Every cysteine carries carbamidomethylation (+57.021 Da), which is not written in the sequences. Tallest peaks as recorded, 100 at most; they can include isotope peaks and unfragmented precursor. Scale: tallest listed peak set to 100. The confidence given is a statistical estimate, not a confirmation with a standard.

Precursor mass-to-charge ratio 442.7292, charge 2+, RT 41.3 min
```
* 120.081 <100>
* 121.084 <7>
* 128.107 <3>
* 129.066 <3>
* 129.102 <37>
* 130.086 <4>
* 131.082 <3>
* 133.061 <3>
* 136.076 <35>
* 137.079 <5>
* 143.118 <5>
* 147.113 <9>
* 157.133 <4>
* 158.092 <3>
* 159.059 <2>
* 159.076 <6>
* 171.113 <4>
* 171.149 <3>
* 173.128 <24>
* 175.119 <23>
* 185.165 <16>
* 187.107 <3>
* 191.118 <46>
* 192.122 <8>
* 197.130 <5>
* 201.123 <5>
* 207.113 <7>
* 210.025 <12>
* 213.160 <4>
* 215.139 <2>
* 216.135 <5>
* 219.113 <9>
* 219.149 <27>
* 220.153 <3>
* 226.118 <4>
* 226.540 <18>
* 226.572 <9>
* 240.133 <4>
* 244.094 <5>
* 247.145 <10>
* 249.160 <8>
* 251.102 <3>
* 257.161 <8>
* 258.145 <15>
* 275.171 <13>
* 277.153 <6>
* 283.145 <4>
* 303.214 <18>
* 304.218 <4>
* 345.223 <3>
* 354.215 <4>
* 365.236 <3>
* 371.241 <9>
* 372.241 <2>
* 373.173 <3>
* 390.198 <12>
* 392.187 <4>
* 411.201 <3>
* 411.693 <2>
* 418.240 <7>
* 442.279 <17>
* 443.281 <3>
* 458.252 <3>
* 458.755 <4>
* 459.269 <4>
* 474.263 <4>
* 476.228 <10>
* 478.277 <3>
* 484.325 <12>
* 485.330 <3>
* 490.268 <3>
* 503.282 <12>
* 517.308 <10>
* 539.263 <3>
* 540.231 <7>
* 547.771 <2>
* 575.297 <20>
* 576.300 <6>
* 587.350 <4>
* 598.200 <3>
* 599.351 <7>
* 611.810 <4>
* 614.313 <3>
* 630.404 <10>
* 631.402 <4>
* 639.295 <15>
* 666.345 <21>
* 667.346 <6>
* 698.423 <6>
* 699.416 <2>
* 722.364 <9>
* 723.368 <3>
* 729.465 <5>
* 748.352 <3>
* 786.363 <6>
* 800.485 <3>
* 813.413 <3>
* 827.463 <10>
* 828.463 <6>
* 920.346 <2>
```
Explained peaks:
120.081,imm. F
121.084,imm. F 13C
129.102,y1-18
130.086,y1-17
136.076,imm. Y
137.079,imm. Y 13C
147.113,y1
191.118,a2
192.122,a2 13C
219.113,b2
257.161,y2-18
258.145,y2-17
275.171,y2
373.173,y3-17
390.198,y3
503.282,y4
666.345,y5
667.346,y5 13C
813.413,y6
Peptide candidates:
1) AFYLDQK | near certain
Modifications: none
Calculated monoisotopic mass: 883.4440 Da
Measured neutral mass: 883.444 Da
Residues the ladder does not order: none

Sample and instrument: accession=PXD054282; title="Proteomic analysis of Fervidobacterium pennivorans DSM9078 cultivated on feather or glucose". Taxonomy: Fervidobacterium pennivorans DSM 9078. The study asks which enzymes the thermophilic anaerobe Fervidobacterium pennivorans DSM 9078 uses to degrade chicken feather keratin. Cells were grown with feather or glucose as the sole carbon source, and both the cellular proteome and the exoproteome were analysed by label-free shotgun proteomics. The proteins had been digested by trypsin. Tandem mass spectra were obtained on Orbitrap Exploris 480.